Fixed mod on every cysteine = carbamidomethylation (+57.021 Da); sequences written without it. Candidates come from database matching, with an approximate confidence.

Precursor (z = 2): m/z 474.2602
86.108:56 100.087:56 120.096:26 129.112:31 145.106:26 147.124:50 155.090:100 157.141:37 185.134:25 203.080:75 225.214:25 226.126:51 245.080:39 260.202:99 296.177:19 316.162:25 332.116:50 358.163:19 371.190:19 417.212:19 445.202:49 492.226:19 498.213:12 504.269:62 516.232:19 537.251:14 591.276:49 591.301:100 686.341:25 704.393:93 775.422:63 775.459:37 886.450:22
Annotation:
260.202: y2
504.269: y4
591.301: y5
704.393: y6
775.422: y7
358.163: internal DEL
Candidate: ATALSDELK
Confidence in the match: confident
Competing matches: none
Mods: none
Molecular formula: C40H70N10O16
Monoisotopic mass: 946.4971 Da
Error: +9.2 ppm
Source protein: Superoxide dismutase [Fe] (sodB, P43312)
Protein's organism: Helicobacter pylori
Measured neutral mass: 946.506 Da

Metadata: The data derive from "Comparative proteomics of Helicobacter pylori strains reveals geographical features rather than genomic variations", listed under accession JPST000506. The protease here was trypsin.